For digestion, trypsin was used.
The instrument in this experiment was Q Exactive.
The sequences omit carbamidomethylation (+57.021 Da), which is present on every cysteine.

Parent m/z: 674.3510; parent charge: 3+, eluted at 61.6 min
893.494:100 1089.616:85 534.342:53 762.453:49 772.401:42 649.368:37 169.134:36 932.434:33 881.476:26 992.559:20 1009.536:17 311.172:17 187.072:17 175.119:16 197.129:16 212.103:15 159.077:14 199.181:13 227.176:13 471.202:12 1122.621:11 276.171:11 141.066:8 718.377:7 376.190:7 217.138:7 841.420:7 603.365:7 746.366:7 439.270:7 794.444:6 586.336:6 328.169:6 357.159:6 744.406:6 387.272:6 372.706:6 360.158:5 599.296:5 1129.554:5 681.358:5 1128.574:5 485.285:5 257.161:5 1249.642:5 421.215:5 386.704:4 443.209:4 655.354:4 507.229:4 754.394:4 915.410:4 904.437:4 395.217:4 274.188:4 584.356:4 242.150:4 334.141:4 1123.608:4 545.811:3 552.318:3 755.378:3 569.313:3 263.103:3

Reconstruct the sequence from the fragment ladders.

The neutral mass is 2020.031 Da for the 3+ precursor at m/z 674.3510.

Start at 19.018 (water plus a proton) and follow the y series from the C-terminus:
y1 175.119: +156.101 = R
y2 274.188: +99.069 = V
y3 387.272: +113.084 = L/I
y4 534.342: +147.070 = F
y5 649.368: +115.026 = D
y6 762.453: +113.085 = L/I
y7 893.494: +131.041 = M
y8 992.559: +99.065 = V
y9 1089.616: +97.057 = P
y10 1249.642: +160.026 = C(+57.02)
The gap from the last y ion to the whole peptide (MH+) is 771.40, which corresponds to a gap that this step does not resolve

b series, N-terminal end first, starting from the mass of a proton (1.007):
b ion 187.072: +186.065 = a gap that may be W, or A + D, or E + G (this step gives no order)
b ion 334.141: +147.069 = F
b ion 772.401: +438.260 = a gap that this step does not resolve
b ion 932.434: +160.033 = C(+57.02)

Combined: (186.065 Da)F(438.260 Da)CPVMLDFLVR. These steps give only the mass of each gap. Mass does not tell L from I, so L stands for either.

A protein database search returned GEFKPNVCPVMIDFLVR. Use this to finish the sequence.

- GE: calculated 186.064, observed 186.065
- KPNV: calculated 438.259, observed 438.260
The peptide's calculated mass is 2020.027 Da.

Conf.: near certain, 99%
Peak identities:
y_7	893.494
y_9	1089.616
y_4	534.342
y_6	762.453
b_7	772.401
y_5	649.368
PV-CO internal	169.134
b_8	932.434
y_8	992.559
PNV internal	311.172
b_2	187.072
y_1	175.119
PV internal	197.129
PN internal	212.103
a_2	159.077
PNVC internal	471.202
FK internal	276.171
IDF internal	376.190
KPNV internal	439.270
PVM internal	328.169
VCP internal	357.159
a_7	744.406
y_3	387.272
MID internal	360.158
y_2-NH3	257.161
y_10	1249.642
b_7++	386.704
MIDF internal	507.229
b_7-H2O	754.394
b_8-NH3	915.410
a_8	904.437
y_2	274.188
b_3	334.141
b_7-NH3	755.378
DF internal	263.103